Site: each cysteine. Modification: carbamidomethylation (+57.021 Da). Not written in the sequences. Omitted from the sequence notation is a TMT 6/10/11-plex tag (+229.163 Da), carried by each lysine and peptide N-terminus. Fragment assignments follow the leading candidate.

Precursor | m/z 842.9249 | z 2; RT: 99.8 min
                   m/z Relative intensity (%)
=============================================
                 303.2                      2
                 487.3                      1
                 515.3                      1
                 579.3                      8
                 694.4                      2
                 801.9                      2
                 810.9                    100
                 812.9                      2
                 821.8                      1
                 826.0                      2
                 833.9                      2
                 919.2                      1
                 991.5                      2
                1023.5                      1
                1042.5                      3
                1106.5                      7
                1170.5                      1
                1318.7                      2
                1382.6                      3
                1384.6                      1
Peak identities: y2+ (303.2), y4+ (579.3), y5+ (694.4), y8+ (1023.5), b3+ (515.3), b7+ (991.5), b8+ (1106.5), b10+ (1382.6), a3+ (487.3), precursor-H2O++ (833.9)
Match: ATIM[Oxidation]SLEDFEQR (confidence 99%)
Modifications: oxidation on M4; Molecular formula: C69[13C]4H118N17[15N]O25S; Monoisotopic mass: 1683.8341 Da; Precursor mass error: +0.7 ppm; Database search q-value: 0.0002; Species: Homo sapiens; Observed mass: 1683.835 Da; Stretches of unproven order: A1-I3, S5-E7, F9-E10, Q11-R12

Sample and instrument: The sample analysed here came from Homo sapiens. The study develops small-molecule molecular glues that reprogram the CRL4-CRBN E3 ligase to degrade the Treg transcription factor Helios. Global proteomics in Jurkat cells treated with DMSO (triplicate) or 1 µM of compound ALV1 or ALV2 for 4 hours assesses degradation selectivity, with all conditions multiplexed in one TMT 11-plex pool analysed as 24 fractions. Protease: trypsin. Which instrument and fragmentation? Orbitrap Fusion Lumos and CID. Fragments were measured at unit resolution, so match them within 0.5 m/z.